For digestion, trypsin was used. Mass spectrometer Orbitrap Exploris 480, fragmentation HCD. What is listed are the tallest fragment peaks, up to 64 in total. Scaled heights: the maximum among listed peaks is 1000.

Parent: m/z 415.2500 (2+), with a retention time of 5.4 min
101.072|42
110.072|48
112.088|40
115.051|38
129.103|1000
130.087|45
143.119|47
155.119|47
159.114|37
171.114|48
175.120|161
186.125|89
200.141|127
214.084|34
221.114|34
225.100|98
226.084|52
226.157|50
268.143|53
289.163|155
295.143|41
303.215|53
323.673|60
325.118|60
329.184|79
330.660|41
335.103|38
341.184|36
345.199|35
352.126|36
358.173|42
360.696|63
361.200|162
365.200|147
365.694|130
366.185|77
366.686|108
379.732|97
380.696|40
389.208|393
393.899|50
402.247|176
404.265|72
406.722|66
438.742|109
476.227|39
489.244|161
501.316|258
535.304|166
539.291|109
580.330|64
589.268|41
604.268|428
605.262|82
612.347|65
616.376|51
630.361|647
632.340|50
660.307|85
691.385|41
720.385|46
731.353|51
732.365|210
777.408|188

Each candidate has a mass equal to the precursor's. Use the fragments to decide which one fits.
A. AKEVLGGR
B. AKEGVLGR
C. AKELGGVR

Result: A, AKEVLGGR.

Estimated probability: 0.99
Matched peaks: immonium R-NH3 at 112.088, y1 at 175.120, b2 at 200.141, y3 at 289.163, b3 at 329.184, y7^2 at 379.732, y4 at 402.247, y5 at 501.316, y6-H2O at 612.347, y6 at 630.361